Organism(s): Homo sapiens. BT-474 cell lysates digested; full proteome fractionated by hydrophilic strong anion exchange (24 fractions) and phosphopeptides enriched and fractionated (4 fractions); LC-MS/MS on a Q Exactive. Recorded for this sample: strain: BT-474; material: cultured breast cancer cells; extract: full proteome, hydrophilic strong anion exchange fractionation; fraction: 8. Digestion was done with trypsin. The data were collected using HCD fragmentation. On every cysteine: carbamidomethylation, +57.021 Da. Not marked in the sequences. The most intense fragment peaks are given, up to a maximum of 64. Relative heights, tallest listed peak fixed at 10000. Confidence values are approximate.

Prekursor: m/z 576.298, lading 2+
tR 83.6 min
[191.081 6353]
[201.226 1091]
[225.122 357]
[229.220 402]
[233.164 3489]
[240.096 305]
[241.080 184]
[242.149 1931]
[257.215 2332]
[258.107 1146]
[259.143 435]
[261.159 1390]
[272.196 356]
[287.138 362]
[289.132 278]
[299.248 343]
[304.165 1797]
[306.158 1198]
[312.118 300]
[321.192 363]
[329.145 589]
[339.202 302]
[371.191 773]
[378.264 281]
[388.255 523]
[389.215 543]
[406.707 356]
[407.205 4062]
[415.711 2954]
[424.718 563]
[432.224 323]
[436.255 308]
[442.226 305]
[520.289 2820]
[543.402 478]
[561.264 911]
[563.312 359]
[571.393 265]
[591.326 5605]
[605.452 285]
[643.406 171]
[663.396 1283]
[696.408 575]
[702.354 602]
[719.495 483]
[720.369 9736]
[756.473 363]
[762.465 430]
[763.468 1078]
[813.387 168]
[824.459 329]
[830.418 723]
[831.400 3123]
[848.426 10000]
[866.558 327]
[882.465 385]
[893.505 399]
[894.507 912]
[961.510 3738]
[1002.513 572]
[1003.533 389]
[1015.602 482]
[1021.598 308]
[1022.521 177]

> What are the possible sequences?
{"(carb)-FLQEALTMR": "99%"}

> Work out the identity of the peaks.
m/z 848.43: y7
m/z 720.37: y6
m/z 191.08: b1
m/z 591.33: y5
m/z 407.21: y3
m/z 961.51: y8
m/z 831.40: y7-NH3
m/z 415.71: y7-H2O(2+)
m/z 520.29: y4
m/z 242.15: internal-LQ
m/z 304.17: b2
m/z 306.16: y2
m/z 258.11: internal-QE
m/z 561.26: b4
m/z 371.19: internal-LQE
m/z 830.42: y7-H2O
m/z 702.35: y6-H2O
m/z 329.15: internal-QEA
m/z 424.72: y7(2+)
m/z 432.22: b3
m/z 442.23: internal-LQEA
m/z 240.10: internal-QE-H2O
m/z 289.13: y2-NH3

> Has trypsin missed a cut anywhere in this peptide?
No missed cleavages.

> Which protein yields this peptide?
Focal adhesion kinase 1 (PTK2, Q05397), residues 468 to 476.